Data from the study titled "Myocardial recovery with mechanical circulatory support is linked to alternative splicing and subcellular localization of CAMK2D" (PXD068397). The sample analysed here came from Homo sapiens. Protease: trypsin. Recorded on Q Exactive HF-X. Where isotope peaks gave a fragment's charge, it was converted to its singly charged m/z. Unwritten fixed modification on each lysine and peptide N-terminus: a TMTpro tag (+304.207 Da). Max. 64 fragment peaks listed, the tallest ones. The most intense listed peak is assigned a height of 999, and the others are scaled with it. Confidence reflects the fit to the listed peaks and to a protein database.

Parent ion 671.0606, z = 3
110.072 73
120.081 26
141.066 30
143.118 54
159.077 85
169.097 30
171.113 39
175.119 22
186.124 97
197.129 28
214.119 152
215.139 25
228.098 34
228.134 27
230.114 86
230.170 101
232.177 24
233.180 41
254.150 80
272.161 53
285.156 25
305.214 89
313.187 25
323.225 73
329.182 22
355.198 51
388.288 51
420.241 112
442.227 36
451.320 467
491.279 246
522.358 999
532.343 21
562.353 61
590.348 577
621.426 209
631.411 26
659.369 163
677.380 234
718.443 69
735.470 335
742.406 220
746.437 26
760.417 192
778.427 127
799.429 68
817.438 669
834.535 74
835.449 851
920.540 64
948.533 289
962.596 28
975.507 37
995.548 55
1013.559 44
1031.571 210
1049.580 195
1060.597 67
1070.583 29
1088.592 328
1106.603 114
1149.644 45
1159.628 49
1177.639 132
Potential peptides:
1. DAVSTGLTGAVNVAK (99%)
Mods: only the fixed ones
Molecular formula: C75[13C]14H153N19[15N]4O28
Calculated mass: 2010.1607 Da
Observed mass: 2010.160 Da
Order not shown by the fragments: none
Assignments: [(141.07, "int(TG-H2O)"), (143.12, "int(AV-CO)"), (159.08, "int(TG)"), (171.11, "int(AV)"), (186.12, "int(VN-CO)"), (197.13, "int(LT-H2O)"), (214.12, "int(VN)"), (215.14, "int(LT)"), (228.13, "int(GAV)"), (230.11, "int(TGA)"), (254.15, "int(TGL-H2O)"), (272.16, "int(TGL)"), (285.16, "int(AVN)"), (305.21, "cleaved tag"), (313.19, "int(VNV)"), (329.18, "int(GLTG)"), (420.24, "b1"), (451.32, "y1"), (491.28, "b2"), (522.36, "y2"), (562.35, "a3"), (590.35, "b3"), (621.43, "y3"), (659.37, "b4-H2O"), (677.38, "b4"), (718.44, "y4-NH3"), (735.47, "y4"), (760.42, "b5-H2O"), (778.43, "b5"), (817.44, "b6-H2O"), (834.54, "y5"), (835.45, "b6"), (920.54, "a7"), (948.53, "b7"), (962.60, "y7"), (1031.57, "b8-H2O"), (1049.58, "b8"), (1088.59, "b9-H2O"), (1106.60, "b9"), (1149.64, "a10"), (1159.63, "b10-H2O"), (1177.64, "b10")]